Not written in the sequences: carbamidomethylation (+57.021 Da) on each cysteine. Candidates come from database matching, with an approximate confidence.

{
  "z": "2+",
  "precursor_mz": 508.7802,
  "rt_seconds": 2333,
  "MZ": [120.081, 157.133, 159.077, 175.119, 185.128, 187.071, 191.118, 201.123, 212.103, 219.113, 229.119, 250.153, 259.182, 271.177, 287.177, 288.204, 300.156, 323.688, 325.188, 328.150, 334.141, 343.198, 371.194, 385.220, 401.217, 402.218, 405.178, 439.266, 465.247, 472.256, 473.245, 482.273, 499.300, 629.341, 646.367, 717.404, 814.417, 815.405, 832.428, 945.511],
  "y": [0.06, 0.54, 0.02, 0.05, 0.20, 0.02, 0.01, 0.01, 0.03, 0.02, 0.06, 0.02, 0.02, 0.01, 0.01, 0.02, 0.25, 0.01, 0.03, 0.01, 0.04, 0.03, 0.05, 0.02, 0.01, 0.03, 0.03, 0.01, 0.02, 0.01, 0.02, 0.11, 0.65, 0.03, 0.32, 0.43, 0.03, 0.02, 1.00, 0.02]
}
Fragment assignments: 175.12 [y1 +R] | 646.37 [y5] | 323.69 [y5^2+] | 717.40 [y6 +A] | 832.43 [y7 +D] | 945.51 [y8 +I] | 185.13 [b2 +AI] | 300.16 [b3 +D] | 371.19 [b4 +A] | 385.22 [y3-18] | 472.26 [y4-18] | 473.25 [y4-17] | 629.34 [y5-17] | 814.42 [y7-18] | 815.41 [y7-17] | 157.13 [a2] | 343.20 [a4] | 159.08 [int DA-28] | 187.07 [int DA] | 201.12 [int SI] | 229.12 [int ID]
Proposed sequence: AIDARSIDR
Reliability: high
Lower-ranked matches: none found
Mods: none
Intensity explained: 74%
Cleavages seen: 5 of 8
Protein match: Adenylate cyclase type 5 (Adcy5, P84309)
Organism: Mus musculus
Measured neutral mass: 1015.546 Da
Order not shown by the fragments: R5-D8

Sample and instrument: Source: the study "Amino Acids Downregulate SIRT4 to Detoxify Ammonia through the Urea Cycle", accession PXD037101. Sample origin: Mus musculus. The study asks how amino acids regulate ammonia removal and shows that SIRT4 removes lysine carbamylation from ornithine transcarbamylase (OTC K307) to inactivate it. These two runs are carbamyl-lysine-enriched peptide analyses of mouse liver, used to screen for carbamylated proteins. Conditions of this sample: material: liver; extract: carbamyl-lysine peptide immunoenrichment. The sample was digested using trypsin. Which instrument and fragmentation? Orbitrap Fusion Lumos and HCD.